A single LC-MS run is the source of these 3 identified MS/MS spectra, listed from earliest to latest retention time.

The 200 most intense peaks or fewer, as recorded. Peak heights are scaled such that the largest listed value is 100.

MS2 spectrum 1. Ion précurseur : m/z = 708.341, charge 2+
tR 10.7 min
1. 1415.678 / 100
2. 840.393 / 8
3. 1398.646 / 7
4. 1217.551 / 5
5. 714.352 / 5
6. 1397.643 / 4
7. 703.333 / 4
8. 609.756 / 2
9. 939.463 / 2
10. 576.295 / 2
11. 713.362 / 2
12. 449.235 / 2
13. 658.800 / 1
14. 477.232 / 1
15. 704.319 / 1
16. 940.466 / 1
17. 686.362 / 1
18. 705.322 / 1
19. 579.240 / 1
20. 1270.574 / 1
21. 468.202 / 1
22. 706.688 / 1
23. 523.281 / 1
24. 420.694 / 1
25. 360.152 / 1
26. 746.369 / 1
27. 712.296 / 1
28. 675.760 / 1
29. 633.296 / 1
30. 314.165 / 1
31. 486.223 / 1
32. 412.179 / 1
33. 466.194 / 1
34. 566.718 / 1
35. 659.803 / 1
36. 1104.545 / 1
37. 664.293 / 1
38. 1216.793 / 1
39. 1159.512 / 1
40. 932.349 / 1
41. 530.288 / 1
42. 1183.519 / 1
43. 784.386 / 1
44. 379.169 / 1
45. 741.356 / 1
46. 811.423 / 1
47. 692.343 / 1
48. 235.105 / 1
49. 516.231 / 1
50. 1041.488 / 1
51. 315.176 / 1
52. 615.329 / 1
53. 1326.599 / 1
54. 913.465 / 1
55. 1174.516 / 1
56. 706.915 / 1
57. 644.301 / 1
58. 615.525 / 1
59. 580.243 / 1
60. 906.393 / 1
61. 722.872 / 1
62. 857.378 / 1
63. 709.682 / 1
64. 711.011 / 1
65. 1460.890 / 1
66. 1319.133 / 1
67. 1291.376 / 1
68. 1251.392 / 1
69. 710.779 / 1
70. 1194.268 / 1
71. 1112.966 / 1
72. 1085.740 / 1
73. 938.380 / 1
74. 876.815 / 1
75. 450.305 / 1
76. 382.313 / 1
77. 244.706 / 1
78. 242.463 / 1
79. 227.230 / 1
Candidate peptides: {"VVDYVHAQEGGGGK": 0.90}
Explained peaks: 314.17 -> b3, 420.69 -> y9++, 449.24 -> a4, 477.23 -> b4, 486.22 -> y6-H2O, 576.30 -> b5, 703.33 -> y8, 713.36 -> b6, 784.39 -> b7, 840.39 -> y9, 939.46 -> y10, 940.47 -> y10 isotope, 1041.49 -> b9, 1217.55 -> y12, 1415.68 -> p

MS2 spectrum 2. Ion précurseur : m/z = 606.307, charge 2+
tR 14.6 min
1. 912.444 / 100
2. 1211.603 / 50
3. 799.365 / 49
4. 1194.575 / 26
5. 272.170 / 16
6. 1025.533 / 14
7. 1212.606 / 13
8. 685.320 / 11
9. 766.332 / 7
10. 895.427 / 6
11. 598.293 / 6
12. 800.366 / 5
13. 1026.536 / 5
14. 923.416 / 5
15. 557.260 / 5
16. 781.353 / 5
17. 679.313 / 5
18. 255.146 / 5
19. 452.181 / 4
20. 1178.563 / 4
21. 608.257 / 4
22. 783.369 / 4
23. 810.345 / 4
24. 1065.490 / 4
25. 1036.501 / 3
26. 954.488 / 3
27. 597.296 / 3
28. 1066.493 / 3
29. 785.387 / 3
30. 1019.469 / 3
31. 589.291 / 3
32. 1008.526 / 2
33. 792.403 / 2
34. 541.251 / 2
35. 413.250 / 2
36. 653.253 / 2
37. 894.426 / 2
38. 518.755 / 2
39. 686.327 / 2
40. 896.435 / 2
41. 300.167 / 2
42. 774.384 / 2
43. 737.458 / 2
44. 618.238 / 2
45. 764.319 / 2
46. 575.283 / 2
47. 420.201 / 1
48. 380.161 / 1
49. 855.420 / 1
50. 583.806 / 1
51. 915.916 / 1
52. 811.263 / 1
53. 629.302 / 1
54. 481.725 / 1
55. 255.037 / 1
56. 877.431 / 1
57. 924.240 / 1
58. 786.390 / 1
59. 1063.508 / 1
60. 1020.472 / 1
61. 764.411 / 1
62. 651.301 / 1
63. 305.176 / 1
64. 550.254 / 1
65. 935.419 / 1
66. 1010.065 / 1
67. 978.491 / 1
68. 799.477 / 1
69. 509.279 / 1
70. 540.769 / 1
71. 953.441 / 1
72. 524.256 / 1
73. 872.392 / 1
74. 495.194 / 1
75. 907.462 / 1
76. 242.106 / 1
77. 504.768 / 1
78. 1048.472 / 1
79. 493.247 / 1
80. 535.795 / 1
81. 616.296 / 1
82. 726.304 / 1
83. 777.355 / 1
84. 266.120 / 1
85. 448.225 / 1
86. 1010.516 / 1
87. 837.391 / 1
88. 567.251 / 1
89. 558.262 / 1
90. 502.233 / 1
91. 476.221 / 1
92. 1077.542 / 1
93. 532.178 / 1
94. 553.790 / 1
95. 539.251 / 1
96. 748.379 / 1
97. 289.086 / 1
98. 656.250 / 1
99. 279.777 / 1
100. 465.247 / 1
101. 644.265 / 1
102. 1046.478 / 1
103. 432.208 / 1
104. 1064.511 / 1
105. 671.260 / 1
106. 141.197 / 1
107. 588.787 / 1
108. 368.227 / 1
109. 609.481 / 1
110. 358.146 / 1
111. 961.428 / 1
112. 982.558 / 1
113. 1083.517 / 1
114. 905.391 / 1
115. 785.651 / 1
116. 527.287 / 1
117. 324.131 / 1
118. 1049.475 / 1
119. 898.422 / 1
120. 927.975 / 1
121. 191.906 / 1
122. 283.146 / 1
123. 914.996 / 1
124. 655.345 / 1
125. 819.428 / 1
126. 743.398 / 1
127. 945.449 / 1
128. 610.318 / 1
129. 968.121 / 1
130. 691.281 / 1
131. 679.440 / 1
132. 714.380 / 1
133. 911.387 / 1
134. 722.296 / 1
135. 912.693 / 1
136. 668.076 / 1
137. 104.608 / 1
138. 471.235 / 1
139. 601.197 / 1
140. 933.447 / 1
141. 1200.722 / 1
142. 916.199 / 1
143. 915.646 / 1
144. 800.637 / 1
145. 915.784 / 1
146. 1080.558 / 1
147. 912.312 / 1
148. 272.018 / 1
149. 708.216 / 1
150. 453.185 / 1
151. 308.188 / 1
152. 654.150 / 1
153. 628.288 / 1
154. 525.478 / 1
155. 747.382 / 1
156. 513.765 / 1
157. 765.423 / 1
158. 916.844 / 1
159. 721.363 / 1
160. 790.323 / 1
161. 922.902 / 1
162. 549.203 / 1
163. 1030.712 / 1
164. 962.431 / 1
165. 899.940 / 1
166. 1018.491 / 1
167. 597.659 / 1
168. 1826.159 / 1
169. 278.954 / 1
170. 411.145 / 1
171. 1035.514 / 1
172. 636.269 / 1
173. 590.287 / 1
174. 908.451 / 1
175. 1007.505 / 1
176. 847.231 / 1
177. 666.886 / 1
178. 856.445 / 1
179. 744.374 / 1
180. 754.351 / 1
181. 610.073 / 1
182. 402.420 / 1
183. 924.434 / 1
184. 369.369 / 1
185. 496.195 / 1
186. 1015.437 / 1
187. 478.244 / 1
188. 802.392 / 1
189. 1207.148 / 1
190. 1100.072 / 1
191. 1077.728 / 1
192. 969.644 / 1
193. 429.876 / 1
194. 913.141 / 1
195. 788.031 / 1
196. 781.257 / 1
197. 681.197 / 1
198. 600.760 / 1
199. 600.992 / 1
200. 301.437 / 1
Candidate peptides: {"WIINGAHDASK": 0.99}
Explained peaks: 266.12 -> int(GAH), 272.17 -> a2, 300.17 -> b2, 305.18 -> y3, 380.16 -> int(NGAH), 413.25 -> b3, 420.20 -> y4, 504.77 -> y10-NH3++, 509.28 -> b4-H2O, 524.26 -> b10-H2O++, 527.29 -> b4, 539.25 -> y5-H2O, 557.26 -> y5, 558.26 -> y5 isotope, 597.30 -> p-H2O++, 628.29 -> y6, 655.35 -> b6, 685.32 -> y7, 686.33 -> y7 isotope, 764.41 -> a7, 774.38 -> b7-H2O, 781.35 -> y8-H2O, 792.40 -> b7, 799.37 -> y8, 800.37 -> y8 isotope, 894.43 -> y9-H2O, 895.43 -> y9-NH3, 896.44 -> y9-NH3 isotope, 912.44 -> y9, 961.43 -> b9-NH3, 962.43 -> b9-NH3 isotope, 978.49 -> b9, 1007.51 -> y10-H2O, 1008.53 -> y10-NH3, 1025.53 -> y10, 1026.54 -> y10 isotope, 1048.47 -> b10-NH3, 1049.48 -> b10-NH3 isotope, 1065.49 -> b10, 1066.49 -> b10 isotope, 1211.60 -> p, 1212.61 -> p isotope

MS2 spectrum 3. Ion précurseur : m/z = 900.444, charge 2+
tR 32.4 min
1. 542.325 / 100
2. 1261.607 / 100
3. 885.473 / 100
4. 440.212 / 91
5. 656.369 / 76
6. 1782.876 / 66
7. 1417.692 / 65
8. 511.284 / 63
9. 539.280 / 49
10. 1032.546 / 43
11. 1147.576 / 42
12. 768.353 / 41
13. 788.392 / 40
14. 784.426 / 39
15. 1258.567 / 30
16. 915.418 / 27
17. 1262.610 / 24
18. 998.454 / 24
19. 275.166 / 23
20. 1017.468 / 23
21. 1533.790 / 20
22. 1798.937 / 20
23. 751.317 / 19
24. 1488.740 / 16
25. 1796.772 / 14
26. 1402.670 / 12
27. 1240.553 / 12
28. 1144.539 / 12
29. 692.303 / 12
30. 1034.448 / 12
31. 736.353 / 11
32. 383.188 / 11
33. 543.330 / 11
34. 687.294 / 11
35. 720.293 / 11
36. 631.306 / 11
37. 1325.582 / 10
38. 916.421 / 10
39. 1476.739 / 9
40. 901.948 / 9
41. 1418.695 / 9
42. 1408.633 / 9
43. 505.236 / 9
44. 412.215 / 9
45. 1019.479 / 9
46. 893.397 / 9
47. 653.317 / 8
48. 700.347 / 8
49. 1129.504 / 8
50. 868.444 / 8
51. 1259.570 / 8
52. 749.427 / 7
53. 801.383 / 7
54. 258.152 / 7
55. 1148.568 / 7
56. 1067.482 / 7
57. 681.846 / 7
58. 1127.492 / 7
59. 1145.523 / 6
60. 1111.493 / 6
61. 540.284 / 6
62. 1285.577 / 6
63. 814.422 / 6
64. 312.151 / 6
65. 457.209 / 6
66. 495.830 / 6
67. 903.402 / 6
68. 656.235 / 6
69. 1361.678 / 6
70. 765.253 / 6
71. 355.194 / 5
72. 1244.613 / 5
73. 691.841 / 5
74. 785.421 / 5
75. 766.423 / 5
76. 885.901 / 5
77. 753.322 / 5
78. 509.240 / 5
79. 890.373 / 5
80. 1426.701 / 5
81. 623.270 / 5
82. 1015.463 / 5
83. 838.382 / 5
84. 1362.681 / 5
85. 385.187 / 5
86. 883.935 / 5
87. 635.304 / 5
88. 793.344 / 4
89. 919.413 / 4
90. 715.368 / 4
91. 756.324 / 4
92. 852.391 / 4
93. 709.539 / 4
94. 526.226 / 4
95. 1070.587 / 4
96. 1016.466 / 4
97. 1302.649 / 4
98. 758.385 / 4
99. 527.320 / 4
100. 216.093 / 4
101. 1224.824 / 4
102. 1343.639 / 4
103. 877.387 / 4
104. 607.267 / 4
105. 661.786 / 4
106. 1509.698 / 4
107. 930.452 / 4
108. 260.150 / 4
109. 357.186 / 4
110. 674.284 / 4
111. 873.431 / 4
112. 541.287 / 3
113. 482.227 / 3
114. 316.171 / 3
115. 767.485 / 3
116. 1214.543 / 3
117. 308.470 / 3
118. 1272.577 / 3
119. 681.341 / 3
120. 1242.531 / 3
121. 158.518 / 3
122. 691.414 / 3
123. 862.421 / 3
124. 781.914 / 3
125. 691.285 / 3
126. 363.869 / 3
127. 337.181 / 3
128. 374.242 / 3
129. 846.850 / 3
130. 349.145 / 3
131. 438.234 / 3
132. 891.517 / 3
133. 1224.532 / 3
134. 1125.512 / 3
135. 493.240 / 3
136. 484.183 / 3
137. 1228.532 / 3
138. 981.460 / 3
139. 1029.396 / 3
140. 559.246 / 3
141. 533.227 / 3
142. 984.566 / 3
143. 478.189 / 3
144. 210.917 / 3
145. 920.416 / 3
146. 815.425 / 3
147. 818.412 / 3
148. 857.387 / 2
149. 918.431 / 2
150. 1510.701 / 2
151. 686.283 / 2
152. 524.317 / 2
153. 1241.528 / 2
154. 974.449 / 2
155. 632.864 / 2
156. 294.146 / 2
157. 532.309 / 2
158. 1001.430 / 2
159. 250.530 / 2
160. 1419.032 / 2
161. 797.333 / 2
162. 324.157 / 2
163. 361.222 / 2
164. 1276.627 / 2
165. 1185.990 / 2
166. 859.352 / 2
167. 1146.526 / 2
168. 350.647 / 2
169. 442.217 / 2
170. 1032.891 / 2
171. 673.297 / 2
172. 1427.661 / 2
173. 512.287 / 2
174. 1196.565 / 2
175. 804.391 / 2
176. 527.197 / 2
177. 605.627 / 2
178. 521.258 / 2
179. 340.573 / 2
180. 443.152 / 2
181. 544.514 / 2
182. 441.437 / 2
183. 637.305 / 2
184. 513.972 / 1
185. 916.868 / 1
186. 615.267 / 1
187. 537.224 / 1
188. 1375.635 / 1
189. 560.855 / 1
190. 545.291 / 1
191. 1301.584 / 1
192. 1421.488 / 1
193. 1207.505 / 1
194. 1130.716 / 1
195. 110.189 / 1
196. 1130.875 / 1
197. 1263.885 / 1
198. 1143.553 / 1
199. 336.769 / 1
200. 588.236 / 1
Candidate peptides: {"(pyro)-QLSAGVNDFTQNPAVQK": 0.99}
Explained peaks: 275.17 -> y2, 294.15 -> b3-H2O, 312.15 -> b3, 355.19 -> a4, 374.24 -> y3, 383.19 -> b4, 412.22 -> a5, 440.21 -> b5, 478.19 -> int(NDFT), 511.28 -> a6, 512.29 -> a6 isotope, 539.28 -> b6, 540.28 -> b6 isotope, 541.29 -> b6 2nd isotope, 542.33 -> y5, 543.33 -> y5 isotope, 631.31 -> y11++, 635.30 -> b7-H2O, 653.32 -> b7, 656.37 -> y6, 700.35 -> y13-H2O++, 736.35 -> y14-NH3++, 751.32 -> b8-NH3, 768.35 -> b8, 784.43 -> y7, 788.39 -> y15++, 868.44 -> y8-NH3, 885.47 -> y8, 915.42 -> b9, 916.42 -> b9 isotope, 998.45 -> b10-H2O, 1032.55 -> y9, 1127.49 -> b11-NH3, 1144.54 -> b11, 1147.58 -> y10, 1240.55 -> b12-H2O, 1241.53 -> b12-NH3, 1242.53 -> b12-NH3 isotope, 1244.61 -> y11-NH3, 1258.57 -> b12, 1259.57 -> b12 isotope, 1261.61 -> y11, 1262.61 -> y11 isotope, 1343.64 -> y12-NH3, 1408.63 -> b14-H2O, 1417.69 -> y13, 1418.70 -> y13 isotope, 1488.74 -> y14

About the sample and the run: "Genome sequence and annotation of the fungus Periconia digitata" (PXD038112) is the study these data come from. Sample: Periconia digitata. Sample details: strain: Y3 (CNCM I-4278); material: mycelium. Digestion: trypsin. Data acquired on timsTOF Pro.